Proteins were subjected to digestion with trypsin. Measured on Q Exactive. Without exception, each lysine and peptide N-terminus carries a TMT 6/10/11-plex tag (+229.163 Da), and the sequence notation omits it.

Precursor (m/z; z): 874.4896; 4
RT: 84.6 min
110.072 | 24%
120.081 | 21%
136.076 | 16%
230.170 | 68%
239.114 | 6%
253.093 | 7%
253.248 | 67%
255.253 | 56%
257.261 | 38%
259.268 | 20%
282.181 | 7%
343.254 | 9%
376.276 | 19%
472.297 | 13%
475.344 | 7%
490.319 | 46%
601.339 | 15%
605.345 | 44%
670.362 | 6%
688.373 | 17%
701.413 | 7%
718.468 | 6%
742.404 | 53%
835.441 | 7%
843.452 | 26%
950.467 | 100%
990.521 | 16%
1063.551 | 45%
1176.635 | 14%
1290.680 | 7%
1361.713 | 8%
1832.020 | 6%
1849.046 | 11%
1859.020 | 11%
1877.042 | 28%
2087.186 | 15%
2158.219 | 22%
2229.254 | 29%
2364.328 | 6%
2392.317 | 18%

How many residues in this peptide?
Length: 25 residues.

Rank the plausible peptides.
LEESFDLINAGTKPLAAYLFTHDNK [99%]

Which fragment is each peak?
950.467: b6
230.170: tag ion
742.404: y4
490.319: y2
1063.551: b7
605.345: y3
2229.254: b17
1877.042: b13
843.452: y5
110.072: immonium H
2158.219: b16
120.081: immonium F
376.276: y1
2392.317: b18
688.373: b4
990.521: y6
136.076: immonium Y
2087.186: b15
601.339: b3
1176.635: b8
472.297: b2
1849.046: a13
1859.020: b13-18
343.254: b1
1361.713: b10
835.441: b5
253.093: internal HD
282.181: internal PLA
1290.680: b9
2364.328: a18
670.362: b4-18
239.114: internal TH

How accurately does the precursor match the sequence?
Calc. m/z 874.4839, error +6.5 ppm.

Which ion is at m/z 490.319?
m/z 490.319, ion y2, the last 2 residues (NK), charge 1+.